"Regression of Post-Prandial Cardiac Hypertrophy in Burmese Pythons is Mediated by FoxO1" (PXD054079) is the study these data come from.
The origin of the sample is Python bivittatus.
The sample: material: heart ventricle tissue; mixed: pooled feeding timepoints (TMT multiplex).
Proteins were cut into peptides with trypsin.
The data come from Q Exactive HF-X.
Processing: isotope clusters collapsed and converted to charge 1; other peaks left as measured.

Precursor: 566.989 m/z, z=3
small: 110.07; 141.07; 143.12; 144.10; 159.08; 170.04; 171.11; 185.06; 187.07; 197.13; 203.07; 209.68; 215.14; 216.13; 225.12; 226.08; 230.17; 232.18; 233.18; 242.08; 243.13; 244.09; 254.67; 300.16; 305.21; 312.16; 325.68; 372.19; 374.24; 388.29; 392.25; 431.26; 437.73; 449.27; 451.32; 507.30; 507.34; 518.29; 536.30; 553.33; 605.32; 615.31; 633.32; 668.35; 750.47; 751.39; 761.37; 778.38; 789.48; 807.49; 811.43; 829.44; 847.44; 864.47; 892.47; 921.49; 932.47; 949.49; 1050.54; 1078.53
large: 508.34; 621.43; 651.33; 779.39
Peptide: [TMTpro]-SGSDQLGELGK[TMTpro], confident
Modified residues: a TMTpro tag on the N-terminus and a TMTpro tag on K11; Molecular formula: C60[13C]14H125N15[15N]4O25; Theoretical neutral mass: 1697.9445 Da; Share of listed intensity explained: 86%; Backbone bonds with an ion: 10 of 10; From protein: ATPase inhibitor, mitochondrial (ATP5IF1, A0A9F2WHK7); Location: 27-37; Peptide ends: one end was not made by the enzyme
Peak labels: LG-CO internal at 143.12, GE-CO internal at 159.08, LG internal at 171.11, SD-H2O internal at 185.06, GE internal at 187.07, SD internal at 203.07, EL-CO internal at 215.14, EL-H2O internal at 225.12, EL internal at 243.13, DQ internal at 244.09, y2++ at 254.67, LGE internal at 300.16, intact tag at 305.21, b1 at 392.25, b2-H2O at 431.26, b2 at 449.27, y1 at 451.32, y2 at 508.34, b3-H2O at 518.29, b3 at 536.30, y3 at 621.43, b4-H2O at 633.32, b4 at 651.33, y4 at 750.47, a5 at 751.39, b5-H2O at 761.37, b5 at 779.39, y5-H2O at 789.48, y5 at 807.49, a6 at 864.47, b6 at 892.47, a7 at 921.49, b7-NH3 at 932.47, b7 at 949.49, a8 at 1050.54, b8 at 1078.53